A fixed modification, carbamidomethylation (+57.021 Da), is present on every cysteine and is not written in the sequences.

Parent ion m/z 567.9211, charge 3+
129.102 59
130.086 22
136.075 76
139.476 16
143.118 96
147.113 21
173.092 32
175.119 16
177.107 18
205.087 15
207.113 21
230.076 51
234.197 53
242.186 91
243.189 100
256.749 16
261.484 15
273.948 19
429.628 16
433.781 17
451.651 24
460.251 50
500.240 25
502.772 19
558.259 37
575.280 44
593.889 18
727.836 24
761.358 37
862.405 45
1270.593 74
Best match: DNTTGVDHTWN[+0.9840]GVER
Match confidence: firm
Modifications: deamidation on N11; Calculated mass: 1700.7390 Da; Precursor error: +1.4 ppm; Share of listed intensity explained: 35%; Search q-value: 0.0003
Ions assigned:
129.102 59 unassigned
130.086 22 unassigned
136.075 76 unassigned
139.476 16 unassigned
143.118 96 unassigned
147.113 21 unassigned
173.092 32 unassigned
175.119 16 y1
177.107 18 unassigned
205.087 15 unassigned
207.113 21 unassigned
230.076 51 b2
234.197 53 unassigned
242.186 91 unassigned
243.189 100 unassigned
256.749 16 unassigned
261.484 15 unassigned
273.948 19 unassigned
429.628 16 unassigned
433.781 17 unassigned
451.651 24 unassigned
460.251 50 y4
500.240 25 y8(2+)
502.772 19 unassigned
558.259 37 y5-NH3
575.280 44 y5
593.889 18 unassigned
727.836 24 y13-H2O(2+)
761.358 37 y6
862.405 45 y7
1270.593 74 y11

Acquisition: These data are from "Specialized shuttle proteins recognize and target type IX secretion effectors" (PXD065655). Origin (species): Flavobacterium johnsoniae. The sample: strain: CJ1827 (streptomycin-resistant derivative of ATCC 17061); material: cell lysate; medium: Casitone Yeast Extract (CYE); extract: anti-GFP co-immunoprecipitation after DSSO cross-linking. Proteolysis was carried out with trypsin. The mass spectrometer used for acquisition was Q Exactive Plus. Multiply charged fragments may be listed at their singly charged m/z, since the data were charge-deconvoluted.